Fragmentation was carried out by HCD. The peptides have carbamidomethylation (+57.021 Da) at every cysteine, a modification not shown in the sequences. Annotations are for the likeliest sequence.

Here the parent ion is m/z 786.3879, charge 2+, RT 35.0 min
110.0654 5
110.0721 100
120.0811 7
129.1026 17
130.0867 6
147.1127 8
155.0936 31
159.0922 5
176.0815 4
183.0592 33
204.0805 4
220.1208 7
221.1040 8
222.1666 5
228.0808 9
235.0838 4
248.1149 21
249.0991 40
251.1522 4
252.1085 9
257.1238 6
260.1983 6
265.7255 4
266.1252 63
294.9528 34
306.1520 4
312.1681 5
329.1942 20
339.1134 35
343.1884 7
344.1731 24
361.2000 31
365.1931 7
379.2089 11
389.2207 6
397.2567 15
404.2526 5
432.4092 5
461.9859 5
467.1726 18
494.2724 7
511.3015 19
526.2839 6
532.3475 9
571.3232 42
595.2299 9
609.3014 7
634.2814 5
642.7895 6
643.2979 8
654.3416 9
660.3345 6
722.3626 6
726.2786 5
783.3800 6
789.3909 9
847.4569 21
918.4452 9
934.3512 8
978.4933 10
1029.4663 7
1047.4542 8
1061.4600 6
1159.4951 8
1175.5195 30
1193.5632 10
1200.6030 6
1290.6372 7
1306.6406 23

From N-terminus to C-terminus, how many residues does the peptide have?
It has 12 residues.

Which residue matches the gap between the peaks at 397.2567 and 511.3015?
gap=114.0448; residue=asparagine (N); residue mass=114.0429

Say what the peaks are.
[(147.11, "y1"), (260.20, "y2"), (397.26, "y3"), (511.30, "y4"), (789.39, "y6"), (918.45, "y7"), (1193.56, "y9"), (1306.64, "y10"), (266.13, "b2"), (379.21, "b3"), (526.28, "b4"), (654.34, "b5"), (783.38, "b6"), (1061.46, "b8"), (1175.52, "b9"), (129.10, "y1-H2O"), (130.09, "y1-NH3"), (494.27, "y4-NH3"), (609.30, "y5-NH3"), (1029.47, "y8-NH3"), (248.11, "b2-H2O"), (249.10, "b2-NH3"), (361.20, "b3-H2O"), (251.15, "internal HI"), (252.11, "internal NH"), (365.19, "internal NHI"), (389.22, "internal QLF"), (110.07, "imm. H"), (120.08, "imm. F")]

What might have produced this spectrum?
HQLFQEYDNHIK - 99%

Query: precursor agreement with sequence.
The mass error is +5.3 ppm, as the calculated m/z is 786.3837.

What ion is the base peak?
m/z 110.0721 represents imm. H, namely the immonium ion of histidine.

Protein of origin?
NF-kappa-B essential modulator (IKBKG, Q9Y6K9), residues 235 to 246.

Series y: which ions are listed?
y1, y2, y3, y4, y6, y7, y9 and y10.